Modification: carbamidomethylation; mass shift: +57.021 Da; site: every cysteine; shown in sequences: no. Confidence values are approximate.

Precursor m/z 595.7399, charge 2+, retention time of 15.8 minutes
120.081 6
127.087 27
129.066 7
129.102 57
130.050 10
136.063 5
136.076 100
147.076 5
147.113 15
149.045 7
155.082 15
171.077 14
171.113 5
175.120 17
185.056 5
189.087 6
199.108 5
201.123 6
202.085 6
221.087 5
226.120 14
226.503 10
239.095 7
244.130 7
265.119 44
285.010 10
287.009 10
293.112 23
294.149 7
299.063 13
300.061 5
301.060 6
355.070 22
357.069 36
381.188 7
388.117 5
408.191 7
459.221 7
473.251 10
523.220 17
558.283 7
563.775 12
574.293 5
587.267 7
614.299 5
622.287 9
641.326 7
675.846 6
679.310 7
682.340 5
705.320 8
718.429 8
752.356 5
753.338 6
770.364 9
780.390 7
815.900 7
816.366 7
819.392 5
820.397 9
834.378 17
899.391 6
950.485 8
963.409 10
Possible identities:
1. YEEM(ox)VDNM(ox)K, 0.99
Mods: oxidation on M4 and oxidation on M8
Monoisotopic mass: 1189.4631 Da
Error: +1.8 ppm
Share of listed intensity explained: 39%
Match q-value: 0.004
Stretches of unproven order: Y1-E2, E3-M4
Fragment assignments: 129.102 = y1-H2O | 136.076 = Y immonium | 147.113 = y1 | 265.119 = a2 | 293.112 = b2 | 294.149 = y2 | 408.191 = y3 | 459.221 = y4-CH4SO | 523.220 = y4 | 622.287 = y5 | 705.320 = y6-CH4SO | 963.409 = y8-CH4SO

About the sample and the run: In terms of species, the sample is from Sporothrix sp. Digestion of the proteins employed trypsin. MS/MS on Orbitrap Exploris 480, fragmentation by HCD.